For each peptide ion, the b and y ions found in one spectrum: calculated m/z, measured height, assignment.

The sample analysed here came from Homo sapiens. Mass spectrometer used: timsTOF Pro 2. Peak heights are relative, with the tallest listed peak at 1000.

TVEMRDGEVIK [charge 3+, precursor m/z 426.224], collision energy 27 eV
201.123;103 b2
260.197;93 y2
359.265;132 y3
395.182;48 b7++
461.206;47 b4
474.253;141 y8++
488.308;75 y4
538.774;1000 y9++
545.329;261 y5
588.308;357 y10++
617.308;29 b5
660.356;27 y6
732.334;28 b6
789.356;442 b7
816.457;37 y7
918.399;136 b8
947.498;27 y8
1017.467;86 b9
1076.541;47 y9

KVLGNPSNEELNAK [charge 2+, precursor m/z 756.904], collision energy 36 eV
228.171;785 b2
332.193;481 y3
341.255;848 b3
398.276;570 b4
445.277;583 y4
512.319;595 b5
574.320;722 y5
609.372;266 b6
696.404;354 b7
810.447;468 b8
817.405;468 y7
904.437;886 y8
939.489;304 b9
1001.490;1000 y9
1068.532;595 b10
1115.533;607 y10
1172.554;481 y11
1285.638;481 y12
1295.659;354 b12
1366.696;532 b13
1384.707;291 y13

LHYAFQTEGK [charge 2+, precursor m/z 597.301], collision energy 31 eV
251.150;1000 b2
333.177;249 y3
414.214;392 b3
434.225;249 y4
485.251;230 b4
632.319;306 b5
709.352;185 y6
760.378;181 b6
780.389;445 y7
861.425;125 b7
943.452;895 y8
990.468;140 b8
1047.489;189 b9

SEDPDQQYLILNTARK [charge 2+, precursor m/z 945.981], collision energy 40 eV
475.299;1000 y4
589.342;466 y5
672.247;224 b6
702.426;483 y6
800.306;724 b7
815.510;362 y7
928.594;362 y8
1076.453;931 b9
1091.657;483 y9
1189.537;604 b10
1302.621;172 b11
1462.801;379 y12

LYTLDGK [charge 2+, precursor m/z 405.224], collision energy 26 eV
204.134;41 y2
277.155;42 b2
319.161;373 y3
378.202;35 b3
432.245;226 y4
533.293;1000 y5
606.313;14 b5
663.335;20 b6
696.356;851 y6